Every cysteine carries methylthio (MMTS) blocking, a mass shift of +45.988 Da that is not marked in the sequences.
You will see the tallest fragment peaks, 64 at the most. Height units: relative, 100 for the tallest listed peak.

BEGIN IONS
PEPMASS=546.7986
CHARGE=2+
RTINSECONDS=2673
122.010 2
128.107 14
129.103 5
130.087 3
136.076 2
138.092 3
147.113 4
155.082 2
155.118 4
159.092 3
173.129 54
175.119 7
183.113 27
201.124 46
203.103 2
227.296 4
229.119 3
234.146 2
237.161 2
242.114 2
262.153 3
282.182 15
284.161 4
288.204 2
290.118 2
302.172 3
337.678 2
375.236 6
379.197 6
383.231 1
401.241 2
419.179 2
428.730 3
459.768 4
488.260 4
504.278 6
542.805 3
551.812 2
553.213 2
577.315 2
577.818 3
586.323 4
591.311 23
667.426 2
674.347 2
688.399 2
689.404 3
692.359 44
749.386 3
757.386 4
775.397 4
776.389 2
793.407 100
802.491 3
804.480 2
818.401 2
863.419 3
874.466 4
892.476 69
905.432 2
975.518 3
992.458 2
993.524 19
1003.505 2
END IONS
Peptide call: VTVTTSEISR
Reliability: 99%
PTMs: none | Calculated mass: 1091.5823 Da | Error: +0.4 ppm | Matched intensity: 79% | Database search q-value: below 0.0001 | Order not shown by the fragments: none
Labelled peaks: 173.13 is a2, 175.12 is y1, 183.11 is b2-18, 201.12 is b2, 203.10 is internal TT, 262.15 is y2, 282.18 is b3-18, 284.16 is internal TVT-18, 302.17 is internal TVT, 337.68 is y6-18(2+), 375.24 is y3, 383.23 is b4-18, 401.24 is b4, 419.18 is internal TTSE, 488.26 is y9-18(2+), 504.28 is y4, 591.31 is y5, 674.35 is y6-18, 692.36 is y6, 775.40 is y7-18, 793.41 is y7, 874.47 is y8-18, 892.48 is y8, 975.52 is y9-18, 993.52 is y9

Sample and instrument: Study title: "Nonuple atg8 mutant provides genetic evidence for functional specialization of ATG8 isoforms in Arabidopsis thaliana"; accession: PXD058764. Species of origin: Arabidopsis thaliana. Seedlings in ½ MS or nitrogen-free ½ MS overnight, 50 µM biotin 1 h; streptavidin pull-down, on-bead trypsin digestion; nanoLC C18 120 min gradient, Orbitrap Exploris 480 DDA with FAIMS (CV −45/−60/−75 V). Conditions of this sample: strain: Col-0; material: seedlings, 7-day-old; extract: streptavidin pull-down of biotinylated proteins, on-bead trypsin digest. Protease: trypsin. The mass spectrometer used was Orbitrap Exploris 480, with HCD as the fragmentation method.